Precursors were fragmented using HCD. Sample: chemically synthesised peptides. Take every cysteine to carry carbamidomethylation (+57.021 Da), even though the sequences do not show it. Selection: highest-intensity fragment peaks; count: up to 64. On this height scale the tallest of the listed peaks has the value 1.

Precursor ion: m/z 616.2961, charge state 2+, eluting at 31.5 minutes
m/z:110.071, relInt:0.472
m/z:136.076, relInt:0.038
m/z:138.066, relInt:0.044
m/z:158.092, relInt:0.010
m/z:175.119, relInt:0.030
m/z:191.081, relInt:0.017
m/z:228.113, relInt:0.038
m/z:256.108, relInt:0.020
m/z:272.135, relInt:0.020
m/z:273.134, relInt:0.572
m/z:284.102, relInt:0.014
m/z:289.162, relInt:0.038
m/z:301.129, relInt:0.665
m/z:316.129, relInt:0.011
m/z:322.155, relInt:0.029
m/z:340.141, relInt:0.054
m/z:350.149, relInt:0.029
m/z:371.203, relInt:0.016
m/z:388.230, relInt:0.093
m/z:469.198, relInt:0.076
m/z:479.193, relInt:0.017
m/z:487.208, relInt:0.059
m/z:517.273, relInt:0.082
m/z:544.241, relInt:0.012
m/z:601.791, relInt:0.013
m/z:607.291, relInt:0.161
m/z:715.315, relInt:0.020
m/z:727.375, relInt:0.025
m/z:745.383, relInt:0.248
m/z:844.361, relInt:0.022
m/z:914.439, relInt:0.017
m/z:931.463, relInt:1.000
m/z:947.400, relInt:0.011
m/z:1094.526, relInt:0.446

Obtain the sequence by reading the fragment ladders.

Precursor neutral mass is 1230.578 Da (m/z 616.2961, charge state 2+).

The y series is read from the C-terminus and starts from water plus a proton (19.018):
y1 175.119: +156.101 = R
y? 289.162: +114.043 = possibly N, or G + G
y? 388.230: +99.068 = V
y? 517.273: +129.043 = E
y? 745.383: +228.110 = a gap, perhaps D + L/I, or E + V, or M + P
y? 931.463: +186.080 = W
y? 1094.526: +163.063 = Y
Taking the last y ion from MH+ leaves 137.06 = H

Series: b; read from: N-terminus; start: a proton (1.007):
b2 301.129: +300.122 = a gap, perhaps H + Y, or N + W
b3 487.208: +186.079 = W
b5 715.315: +228.107 = a gap, perhaps D + L/I, or E + V, or M + P
b6 844.361: +129.046 = E

What the steps support is HYW[228.107]EV[114.043]R; they leave the rest open.

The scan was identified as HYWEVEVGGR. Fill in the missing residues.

228.107 Da is EV, whose residues add up to 228.111.
114.043 Da is GG, whose residues add up to 114.043.
The whole peptide comes to 1230.578 Da, against 1230.578 measured.

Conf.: firm
Peak annotations:
imm(H) 110.071
imm(Y) 136.076
y1-17 158.092
y1 175.119
y3-17 272.135
a2 273.134
y3 289.162
b2 301.129
internal WE 316.129
internal YW-28 322.155
internal YW 350.149
y4-17 371.203
y4 388.230
b3-18 469.198
internal YWE 479.193
b3 487.208
y5 517.273
internal WEVE 544.241
prec-18^2 607.291
b5 715.315
y7-18 727.375
y7 745.383
b6 844.361
y8-17 914.439
y8 931.463
y9 1094.526